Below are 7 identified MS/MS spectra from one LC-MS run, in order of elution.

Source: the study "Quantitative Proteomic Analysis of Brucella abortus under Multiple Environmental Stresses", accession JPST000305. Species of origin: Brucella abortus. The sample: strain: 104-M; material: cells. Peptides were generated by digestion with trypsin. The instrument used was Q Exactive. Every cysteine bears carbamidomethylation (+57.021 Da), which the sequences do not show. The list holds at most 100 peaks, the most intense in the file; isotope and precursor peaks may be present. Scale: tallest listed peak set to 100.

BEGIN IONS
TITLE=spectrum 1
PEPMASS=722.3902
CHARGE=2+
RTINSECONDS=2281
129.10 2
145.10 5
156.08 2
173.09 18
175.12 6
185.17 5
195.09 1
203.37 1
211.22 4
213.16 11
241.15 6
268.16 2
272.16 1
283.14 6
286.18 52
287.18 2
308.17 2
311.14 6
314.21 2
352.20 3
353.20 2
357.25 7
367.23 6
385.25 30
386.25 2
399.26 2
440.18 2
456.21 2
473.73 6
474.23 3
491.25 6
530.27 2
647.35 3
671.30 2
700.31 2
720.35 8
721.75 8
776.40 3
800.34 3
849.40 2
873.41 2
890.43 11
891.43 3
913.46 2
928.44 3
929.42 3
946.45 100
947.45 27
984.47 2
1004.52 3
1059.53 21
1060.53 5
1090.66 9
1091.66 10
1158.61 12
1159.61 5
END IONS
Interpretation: TAIVIPETQSQEK (prob. 0.99)
Monoisotopic mass: 1442.7617 Da
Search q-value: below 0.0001
Residues the ladder does not order: T1-A2, T8-Q9, S10-K13
Ion assignments: 129.10 y1-18, 145.10 a2, 173.09 b2, 185.17 IV-28 internal, 213.16 IV internal, 268.16 b3-18, 286.18 b3, 287.18 b3+i, 357.25 a4, 367.23 b4-18, 385.25 b4, 386.25 b4+i, 456.21 PETQ internal, 473.73 y8(2+), 474.23 y8(2+)+i, 491.25 y4, 530.27 y9(2+), 671.30 PETQSQ internal, 720.35 y6, 849.40 y7, 928.44 y8-18, 929.42 y8-17, 946.45 y8, 947.45 y8+i, 1059.53 y9, 1060.53 y9+i, 1158.61 y10, 1159.61 y10+i

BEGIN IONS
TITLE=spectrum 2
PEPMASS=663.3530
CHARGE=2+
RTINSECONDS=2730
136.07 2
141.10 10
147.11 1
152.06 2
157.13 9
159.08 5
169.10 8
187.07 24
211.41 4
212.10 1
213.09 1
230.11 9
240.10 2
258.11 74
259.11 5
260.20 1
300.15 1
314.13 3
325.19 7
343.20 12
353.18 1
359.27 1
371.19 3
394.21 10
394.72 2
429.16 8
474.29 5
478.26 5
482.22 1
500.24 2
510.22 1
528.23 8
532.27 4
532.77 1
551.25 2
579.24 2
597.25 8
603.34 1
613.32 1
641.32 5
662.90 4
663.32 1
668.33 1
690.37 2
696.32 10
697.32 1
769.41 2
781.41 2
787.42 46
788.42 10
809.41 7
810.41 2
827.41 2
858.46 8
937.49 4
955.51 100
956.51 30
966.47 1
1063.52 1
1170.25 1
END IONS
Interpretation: ADAIPAPSEDVLK (prob. 0.99)
Monoisotopic mass: 1324.6874 Da
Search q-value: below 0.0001
Residues the ladder does not order: A1-D2
Ion assignments: 141.10 PA-28 internal, 147.11 y1, 159.08 a2, 169.10 PA internal, 187.07 b2, 230.11 a3, 240.10 b3-18, 258.11 b3, 259.11 b3+i, 260.20 y2, 300.15 DAI internal, 314.13 PSE internal, 343.20 a4, 353.18 b4-18, 359.27 y3, 371.19 b4, 394.21 y7(2+), 394.72 y7(2+)+i, 429.16 PSED internal, 474.29 y4, 478.26 y9(2+), 482.22 PAPSE internal, 528.23 PSEDV internal, 597.25 PAPSED internal, 603.34 y5, 641.32 PSEDVL internal, 690.37 y6, 769.41 y7-18, 787.42 y7, 788.42 y7+i, 858.46 y8, 937.49 y9-18, 955.51 y9, 956.51 y9+i

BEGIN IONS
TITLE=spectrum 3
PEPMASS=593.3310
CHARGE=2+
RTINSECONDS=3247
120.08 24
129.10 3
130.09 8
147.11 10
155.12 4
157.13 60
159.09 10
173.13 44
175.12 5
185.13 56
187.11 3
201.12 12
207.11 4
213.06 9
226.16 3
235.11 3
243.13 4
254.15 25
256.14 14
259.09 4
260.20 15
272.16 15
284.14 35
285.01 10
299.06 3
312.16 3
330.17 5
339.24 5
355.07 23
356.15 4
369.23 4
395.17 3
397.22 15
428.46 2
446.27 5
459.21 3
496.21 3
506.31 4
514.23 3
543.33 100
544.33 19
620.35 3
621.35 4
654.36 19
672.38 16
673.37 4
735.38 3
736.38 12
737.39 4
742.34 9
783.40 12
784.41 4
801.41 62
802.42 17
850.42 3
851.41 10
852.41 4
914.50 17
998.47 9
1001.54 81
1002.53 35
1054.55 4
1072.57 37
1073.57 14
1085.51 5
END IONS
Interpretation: IASIEEPWIK (prob. 0.99)
Monoisotopic mass: 1184.6441 Da
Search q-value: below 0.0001
Residues the ladder does not order: none
Ion assignments: 129.10 y1-18, 130.09 y1-17, 147.11 y1, 157.13 a2, 159.09 imm. W, 173.13 SI-28 internal, 185.13 b2, 201.12 SI internal, 243.13 IE internal, 254.15 b3-18, 256.14 PW-28 internal, 259.09 EE internal, 260.20 y2, 272.16 b3, 284.14 PW internal, 312.16 SIE-18 internal, 330.17 SIE internal, 356.15 EEP internal, 397.22 PWI internal, 446.27 y3, 459.21 SIEE internal, 543.33 y4, 544.33 y4+i, 654.36 y5-18, 672.38 y5, 673.37 y5+i, 783.40 y6-18, 784.41 y6-18+i, 801.41 y6, 802.42 y6+i, 914.50 y7, 1001.54 y8, 1002.53 y8+i, 1054.55 y9-18, 1072.57 y9, 1073.57 y9+i

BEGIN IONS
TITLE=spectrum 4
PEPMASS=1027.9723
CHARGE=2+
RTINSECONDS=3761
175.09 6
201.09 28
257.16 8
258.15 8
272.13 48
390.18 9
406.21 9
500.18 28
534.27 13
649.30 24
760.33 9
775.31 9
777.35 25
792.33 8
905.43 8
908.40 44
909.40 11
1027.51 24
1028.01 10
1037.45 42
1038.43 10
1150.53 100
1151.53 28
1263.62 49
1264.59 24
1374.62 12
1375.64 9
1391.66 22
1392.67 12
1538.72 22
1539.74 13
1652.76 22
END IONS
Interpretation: AEAMNFQILEMQDQMQK (prob. 0.99)
Monoisotopic mass: 2053.9271 Da
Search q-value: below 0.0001
Residues the ladder does not order: A1-E2, M15-K17
Ion assignments: 201.09 b2, 257.16 y2-18, 258.15 y2-17, 272.13 b3, 390.18 NFQ internal, 406.21 y3, 500.18 b5-17, 534.27 y4, 649.30 y5, 760.33 y6-17, 775.31 b7-17, 777.35 y6, 792.33 b7, 905.43 b8, 908.40 y7, 1037.45 y8, 1150.53 y9, 1151.53 y9+i, 1263.62 y10, 1374.62 y11-17, 1375.64 y11-17+i, 1391.66 y11, 1392.67 y11+i, 1538.72 y12, 1539.74 y12+i, 1652.76 y13

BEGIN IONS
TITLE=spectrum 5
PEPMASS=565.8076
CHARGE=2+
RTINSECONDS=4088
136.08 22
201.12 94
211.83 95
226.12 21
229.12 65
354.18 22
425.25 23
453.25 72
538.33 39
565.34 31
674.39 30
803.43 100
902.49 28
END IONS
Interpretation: DLVEEIISGR (prob. 0.90)
Monoisotopic mass: 1129.5979 Da
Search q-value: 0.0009
Residues the ladder does not order: D1-L2, E5-R10
Ion assignments: 201.12 a2, 229.12 b2, 674.39 y6, 803.43 y7, 902.49 y8

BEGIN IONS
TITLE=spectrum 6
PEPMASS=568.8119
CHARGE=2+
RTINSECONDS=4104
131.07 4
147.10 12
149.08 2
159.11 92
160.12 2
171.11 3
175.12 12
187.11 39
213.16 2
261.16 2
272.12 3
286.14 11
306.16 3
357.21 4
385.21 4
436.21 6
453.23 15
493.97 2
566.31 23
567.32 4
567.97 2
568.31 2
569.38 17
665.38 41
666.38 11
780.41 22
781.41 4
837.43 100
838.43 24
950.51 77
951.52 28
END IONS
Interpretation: SVIGDVLFMR (prob. 0.99)
Monoisotopic mass: 1135.6060 Da
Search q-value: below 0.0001
Residues the ladder does not order: S1-V2
Ion assignments: 159.11 a2, 160.12 a2+i, 171.11 IG internal, 175.12 y1, 187.11 b2, 213.16 VI internal, 261.16 LF internal, 272.12 GDV internal, 286.14 IGD internal, 306.16 y2, 357.21 b4, 385.21 VIGD internal, 436.21 y3-17, 453.23 y3, 566.31 y4, 567.32 y4+i, 665.38 y5, 666.38 y5+i, 780.41 y6, 837.43 y7, 838.43 y7+i, 950.51 y8, 951.52 y8+i

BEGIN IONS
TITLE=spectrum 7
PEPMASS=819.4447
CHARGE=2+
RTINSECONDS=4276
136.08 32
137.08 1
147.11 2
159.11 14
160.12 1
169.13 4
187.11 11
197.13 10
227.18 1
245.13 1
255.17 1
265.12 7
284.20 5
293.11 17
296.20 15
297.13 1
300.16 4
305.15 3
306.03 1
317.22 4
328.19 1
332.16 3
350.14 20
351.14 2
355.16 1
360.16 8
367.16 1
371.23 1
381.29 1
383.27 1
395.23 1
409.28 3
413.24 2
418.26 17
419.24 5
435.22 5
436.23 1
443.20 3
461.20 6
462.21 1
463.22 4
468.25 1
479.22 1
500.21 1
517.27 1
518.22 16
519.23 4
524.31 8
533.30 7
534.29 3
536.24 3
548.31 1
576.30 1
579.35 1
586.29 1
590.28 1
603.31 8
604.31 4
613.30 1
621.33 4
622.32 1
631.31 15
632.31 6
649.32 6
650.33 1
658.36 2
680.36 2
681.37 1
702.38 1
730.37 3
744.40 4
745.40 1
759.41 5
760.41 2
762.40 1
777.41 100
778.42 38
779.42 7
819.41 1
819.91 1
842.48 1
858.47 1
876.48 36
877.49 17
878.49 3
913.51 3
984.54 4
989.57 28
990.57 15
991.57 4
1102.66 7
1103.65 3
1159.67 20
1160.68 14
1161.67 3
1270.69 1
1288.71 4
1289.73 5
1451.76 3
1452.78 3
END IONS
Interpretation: SVYEGLLVPFDTGLK (prob. 0.99)
Monoisotopic mass: 1636.8712 Da
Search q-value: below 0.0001
Residues the ladder does not order: S1-V2, G13-L14
Ion assignments: 136.08 imm. Y, 137.08 imm. Y+i, 147.11 y1, 159.11 a2, 160.12 a2+i, 169.13 VP-28 internal, 187.11 b2, 197.13 VP internal, 227.18 LL internal, 245.13 PF internal, 265.12 YE-28 internal, 284.20 GLL internal, 293.11 YE internal, 300.16 EGL internal, 317.22 y3, 332.16 b3-18, 360.16 PFD internal, 413.24 EGLL internal, 418.26 y4, 461.20 b4-18, 462.21 b4-18+i, 463.22 YEGL internal, 479.22 b4, 518.22 b5-18, 519.23 b5-18+i, 533.30 y5, 534.29 y5+i, 536.24 b5, 621.33 a6, 631.31 b6-18, 632.31 b6-18+i, 649.32 b6, 650.33 b6+i, 680.36 y6, 681.37 y6+i, 744.40 b7-18, 745.40 b7-18+i, 759.41 y7-18, 760.41 y7-18+i, 762.40 b7, 777.41 y7, 778.42 y7+i, 779.42 y7+2i, 858.47 y8-18, 876.48 y8, 877.49 y8+i, 878.49 y8+2i, 989.57 y9, 990.57 y9+i, 991.57 y9+2i, 1102.66 y10, 1159.67 y11, 1160.68 y11+i, 1161.67 y11+2i, 1270.69 y12-18, 1288.71 y12, 1451.76 y13, 1452.78 y13+i